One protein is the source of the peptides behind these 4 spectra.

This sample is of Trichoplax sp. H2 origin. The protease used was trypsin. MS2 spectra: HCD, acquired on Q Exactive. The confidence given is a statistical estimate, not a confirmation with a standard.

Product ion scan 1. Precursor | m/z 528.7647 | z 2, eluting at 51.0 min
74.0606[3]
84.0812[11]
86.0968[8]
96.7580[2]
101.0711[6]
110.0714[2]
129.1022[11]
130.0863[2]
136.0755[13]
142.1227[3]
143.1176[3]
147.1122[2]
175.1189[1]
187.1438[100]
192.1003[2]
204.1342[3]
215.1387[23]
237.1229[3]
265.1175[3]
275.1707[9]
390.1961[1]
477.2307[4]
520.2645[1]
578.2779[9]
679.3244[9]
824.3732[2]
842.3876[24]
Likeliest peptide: TIYTTSDAGK (confidence 99%)
Peak labels:
74.0606[3] a1
84.0812[11] immonium K-NH3
86.0968[8] immonium L/I
96.7580[2] ?
101.0711[6] ?
110.0714[2] ?
129.1022[11] y1-H2O
130.0863[2] y1-NH3
136.0755[13] immonium Y
142.1227[3] ?
143.1176[3] ?
147.1122[2] y1
175.1189[1] ?
187.1438[100] a2
192.1003[2] ?
204.1342[3] y2
215.1387[23] b2
237.1229[3] int. YT-CO
265.1175[3] int. YT
275.1707[9] y3
390.1961[1] y4
477.2307[4] y5
520.2645[1] ?
578.2779[9] y6
679.3244[9] y7
824.3732[2] y8-H2O
842.3876[24] y8

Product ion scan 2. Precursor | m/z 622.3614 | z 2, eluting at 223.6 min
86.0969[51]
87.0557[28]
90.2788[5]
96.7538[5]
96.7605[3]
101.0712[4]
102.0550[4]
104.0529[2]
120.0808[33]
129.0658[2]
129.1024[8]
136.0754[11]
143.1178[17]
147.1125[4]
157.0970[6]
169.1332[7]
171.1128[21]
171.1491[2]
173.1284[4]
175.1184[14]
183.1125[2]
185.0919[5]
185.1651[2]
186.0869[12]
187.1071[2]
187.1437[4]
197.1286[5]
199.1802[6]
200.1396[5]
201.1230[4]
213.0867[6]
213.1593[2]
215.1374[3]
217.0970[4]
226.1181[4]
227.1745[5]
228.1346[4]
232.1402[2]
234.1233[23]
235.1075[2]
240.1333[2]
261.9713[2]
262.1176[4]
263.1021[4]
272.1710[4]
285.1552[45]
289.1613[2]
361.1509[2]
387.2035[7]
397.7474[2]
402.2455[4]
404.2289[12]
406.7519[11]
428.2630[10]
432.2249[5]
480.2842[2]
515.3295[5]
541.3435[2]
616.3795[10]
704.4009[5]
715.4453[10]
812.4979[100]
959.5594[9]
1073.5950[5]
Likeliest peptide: VANFPVTILNR (confidence 99%)
Peak labels:
86.0969[51] immonium L/I
87.0557[28] immonium N
90.2788[5] ?
96.7538[5] ?
96.7605[3] ?
101.0712[4] ?
102.0550[4] ?
104.0529[2] ?
120.0808[33] immonium F
129.0658[2] ?
129.1024[8] ?
136.0754[11] ?
143.1178[17] a2
147.1125[4] ?
157.0970[6] ?
169.1332[7] int. PV-CO
171.1128[21] b2
171.1491[2] ?
173.1284[4] int. VT-CO
175.1184[14] y1
183.1125[2] int. VT-H2O
185.0919[5] ?
185.1651[2] ?
186.0869[12] int. AN
187.1071[2] ?
187.1437[4] int. TI-CO
197.1286[5] int. PV
199.1802[6] int. IL-CO
200.1396[5] int. LN-CO
201.1230[4] int. VT
213.0867[6] ?
213.1593[2] ?
215.1374[3] int. TI
217.0970[4] ?
226.1181[4] ?
227.1745[5] int. IL
228.1346[4] int. LN
232.1402[2] ?
234.1233[23] int. NF-CO
235.1075[2] ?
240.1333[2] ?
261.9713[2] ?
262.1176[4] int. NF
263.1021[4] ?
272.1710[4] ?
285.1552[45] b3
289.1613[2] y2
361.1509[2] ?
387.2035[7] ?
397.7474[2] y7-H2O++
402.2455[4] y3
404.2289[12] a4
406.7519[11] y7++
428.2630[10] ?
432.2249[5] b4
480.2842[2] y8++
515.3295[5] y4
541.3435[2] ?
616.3795[10] y5
704.4009[5] ?
715.4453[10] y6
812.4979[100] y7
959.5594[9] y8
1073.5950[5] ?

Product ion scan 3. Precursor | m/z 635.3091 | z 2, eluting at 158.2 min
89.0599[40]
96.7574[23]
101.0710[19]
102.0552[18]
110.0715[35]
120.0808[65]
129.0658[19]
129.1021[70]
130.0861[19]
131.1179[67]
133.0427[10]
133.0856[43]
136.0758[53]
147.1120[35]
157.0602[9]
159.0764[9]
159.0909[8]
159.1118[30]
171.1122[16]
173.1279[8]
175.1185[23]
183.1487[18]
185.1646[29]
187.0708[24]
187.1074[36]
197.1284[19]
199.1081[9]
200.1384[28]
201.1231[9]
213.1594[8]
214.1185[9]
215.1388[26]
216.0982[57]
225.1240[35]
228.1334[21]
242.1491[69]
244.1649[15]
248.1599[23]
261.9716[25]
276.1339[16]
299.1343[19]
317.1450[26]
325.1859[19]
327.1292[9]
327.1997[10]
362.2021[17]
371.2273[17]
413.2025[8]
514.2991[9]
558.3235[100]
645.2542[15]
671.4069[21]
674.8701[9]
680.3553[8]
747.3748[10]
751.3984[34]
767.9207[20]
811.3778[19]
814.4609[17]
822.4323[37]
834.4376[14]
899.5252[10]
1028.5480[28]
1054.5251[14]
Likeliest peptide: TNTMAAGIFDTK (confidence 99%)
Peak labels:
89.0599[40] ?
96.7574[23] ?
101.0710[19] ?
102.0552[18] ?
110.0715[35] ?
120.0808[65] immonium F
129.0658[19] ?
129.1021[70] y1-H2O
130.0861[19] y1-NH3
131.1179[67] ?
133.0427[10] ?
133.0856[43] ?
136.0758[53] ?
147.1120[35] y1
157.0602[9] ?
159.0764[9] ?
159.0909[8] ?
159.1118[30] ?
171.1122[16] ?
173.1279[8] ?
175.1185[23] ?
183.1487[18] ?
185.1646[29] ?
187.0708[24] ?
187.1074[36] ?
197.1284[19] ?
199.1081[9] ?
200.1384[28] ?
201.1231[9] ?
213.1594[8] ?
214.1185[9] ?
215.1388[26] ?
216.0982[57] b2
225.1240[35] ?
228.1334[21] ?
242.1491[69] int. AGI
244.1649[15] ?
248.1599[23] y2
261.9716[25] ?
276.1339[16] ?
299.1343[19] b3-H2O
317.1450[26] b3
325.1859[19] ?
327.1292[9] ?
327.1997[10] ?
362.2021[17] ?
371.2273[17] ?
413.2025[8] ?
514.2991[9] ?
558.3235[100] ?
645.2542[15] ?
671.4069[21] ?
674.8701[9] ?
680.3553[8] y6
747.3748[10] ?
751.3984[34] y7
767.9207[20] ?
811.3778[19] ?
814.4609[17] ?
822.4323[37] y8
834.4376[14] ?
899.5252[10] ?
1028.5480[28] ?
1054.5251[14] y10

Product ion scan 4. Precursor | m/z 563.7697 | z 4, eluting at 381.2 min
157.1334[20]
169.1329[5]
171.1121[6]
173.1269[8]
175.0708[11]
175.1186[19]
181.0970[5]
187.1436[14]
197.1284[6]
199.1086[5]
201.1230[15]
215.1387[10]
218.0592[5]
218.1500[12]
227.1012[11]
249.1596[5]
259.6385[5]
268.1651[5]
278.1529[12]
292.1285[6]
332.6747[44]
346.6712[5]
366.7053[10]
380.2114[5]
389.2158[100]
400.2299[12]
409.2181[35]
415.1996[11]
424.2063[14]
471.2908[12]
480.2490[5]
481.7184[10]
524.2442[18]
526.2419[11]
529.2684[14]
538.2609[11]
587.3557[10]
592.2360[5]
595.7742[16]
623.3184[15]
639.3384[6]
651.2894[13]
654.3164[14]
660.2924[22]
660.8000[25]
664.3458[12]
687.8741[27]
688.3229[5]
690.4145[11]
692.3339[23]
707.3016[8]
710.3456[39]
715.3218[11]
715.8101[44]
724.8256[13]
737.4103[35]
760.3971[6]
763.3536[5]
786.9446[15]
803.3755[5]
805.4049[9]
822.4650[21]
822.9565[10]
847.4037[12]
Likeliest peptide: RKDEYLQEDLDHSVDFSR (confidence 99%)
Peak labels:
157.1334[20] ?
169.1329[5] ?
171.1121[6] ?
173.1269[8] ?
175.0708[11] ?
175.1186[19] y1
181.0970[5] ?
187.1436[14] ?
197.1284[6] ?
199.1086[5] ?
201.1230[15] ?
215.1387[10] ?
218.0592[5] ?
218.1500[12] ?
227.1012[11] ?
249.1596[5] ?
259.6385[5] ?
268.1651[5] ?
278.1529[12] ?
292.1285[6] ?
332.6747[44] ?
346.6712[5] b5++
366.7053[10] ?
380.2114[5] ?
389.2158[100] ?
400.2299[12] b3
409.2181[35] y3
415.1996[11] y7-H2O++
424.2063[14] y7++
471.2908[12] ?
480.2490[5] ?
481.7184[10] y8++
524.2442[18] y4
526.2419[11] ?
529.2684[14] b4
538.2609[11] y9++
587.3557[10] ?
592.2360[5] ?
595.7742[16] y10++
623.3184[15] y5
639.3384[6] ?
651.2894[13] y11-H2O++
654.3164[14] ?
660.2924[22] y11++
660.8000[25] y11++ isotope
664.3458[12] ?
687.8741[27] ?
688.3229[5] ?
690.4145[11] ?
692.3339[23] b5
707.3016[8] ?
710.3456[39] y6
715.3218[11] y12-H2O++
715.8101[44] y12-NH3++
724.8256[13] ?
737.4103[35] ?
760.3971[6] ?
763.3536[5] b12-NH3++
786.9446[15] ?
803.3755[5] ?
805.4049[9] ?
822.4650[21] ?
822.9565[10] ?
847.4037[12] y7

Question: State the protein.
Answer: VPS10 domain-containing protein (TRIADDRAFT_58583, B3S339, Trichoplax adhaerens).

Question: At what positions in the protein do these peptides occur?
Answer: TIYTTSDAGK (197-206), TNTMAAGIFDTK (291-302), VANFPVTILNR (345-355), RKDEYLQEDLDHSVDFSR (794-811).

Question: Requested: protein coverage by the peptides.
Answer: 6% coverage, from 51 of 815 residues.